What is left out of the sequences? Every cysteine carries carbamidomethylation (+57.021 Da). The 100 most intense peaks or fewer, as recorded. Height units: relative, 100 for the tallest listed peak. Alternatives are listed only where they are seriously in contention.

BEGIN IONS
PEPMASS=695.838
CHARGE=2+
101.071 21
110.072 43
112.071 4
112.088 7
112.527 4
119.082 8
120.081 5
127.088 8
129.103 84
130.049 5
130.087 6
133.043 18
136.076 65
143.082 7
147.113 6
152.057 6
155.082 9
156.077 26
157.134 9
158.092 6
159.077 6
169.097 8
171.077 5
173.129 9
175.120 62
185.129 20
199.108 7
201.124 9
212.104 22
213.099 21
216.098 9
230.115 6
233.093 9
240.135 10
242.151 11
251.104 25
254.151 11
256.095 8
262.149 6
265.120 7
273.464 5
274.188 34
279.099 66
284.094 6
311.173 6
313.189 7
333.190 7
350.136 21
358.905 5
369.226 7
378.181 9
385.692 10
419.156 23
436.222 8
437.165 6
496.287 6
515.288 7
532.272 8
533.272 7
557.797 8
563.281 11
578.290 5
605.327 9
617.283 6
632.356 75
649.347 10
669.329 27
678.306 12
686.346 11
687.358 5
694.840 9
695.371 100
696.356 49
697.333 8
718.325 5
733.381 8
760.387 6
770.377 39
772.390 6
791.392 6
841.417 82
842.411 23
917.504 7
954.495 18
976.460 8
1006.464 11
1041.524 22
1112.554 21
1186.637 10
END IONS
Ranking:
1) YDASIATHEEVR (high)
Share of listed intensity explained: 43%; Bonds covered: 9 of 11; Protein match: Small ribosomal subunit protein bS6m (mrp17, Q7SB95); Measured neutral mass: 1389.661 Da; Stretches of unproven order: Y1-D2
Identified fragments: 175.120: y1, 274.188: y2, 532.272: y4, 669.329: y5, 770.377: y6, 385.692: y6^2, 841.417: y7, 954.495: y8, 1041.524: y9, 1112.554: y10, 279.099: b2, 350.136: b3, 437.165: b4, 158.092: y1-17, 419.156: b4-18, 251.104: a2, 157.134: int IA-28, 159.077: int AS, 173.129: int SI-28, 185.129: int IA, 201.124: int SI, 110.072: H immonium, 112.088: R-17 immonium, 136.076: Y immonium

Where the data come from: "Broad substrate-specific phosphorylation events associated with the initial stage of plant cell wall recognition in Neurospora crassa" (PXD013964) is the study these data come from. Species: Neurospora crassa. Proteolysis was carried out with trypsin. Recorded on Q Exactive.